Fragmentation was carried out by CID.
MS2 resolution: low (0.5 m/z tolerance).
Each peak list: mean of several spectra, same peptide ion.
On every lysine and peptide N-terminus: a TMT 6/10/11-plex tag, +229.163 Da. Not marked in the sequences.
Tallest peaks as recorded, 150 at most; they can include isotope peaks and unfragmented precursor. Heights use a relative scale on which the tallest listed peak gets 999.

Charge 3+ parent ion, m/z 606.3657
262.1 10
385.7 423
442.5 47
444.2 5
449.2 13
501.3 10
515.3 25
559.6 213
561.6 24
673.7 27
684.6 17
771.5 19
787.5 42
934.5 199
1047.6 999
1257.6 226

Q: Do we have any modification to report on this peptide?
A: No modification to report.

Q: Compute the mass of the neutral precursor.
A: Evaluating 3 × (m/z − 1.00728) gives 1816.075 Da.

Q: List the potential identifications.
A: IVTEDFLPLPSK, 0.99

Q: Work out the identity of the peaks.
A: 1047.6 b7, 385.7 y5 2+, 1257.6 b9, 934.5 b6, 787.5 b5, 673.7 y4

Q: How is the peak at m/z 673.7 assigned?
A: The peak at m/z 673.7 is assigned to y4, which represents the last 4 residues (LPSK), charge 1+.

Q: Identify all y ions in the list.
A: y4 and y5.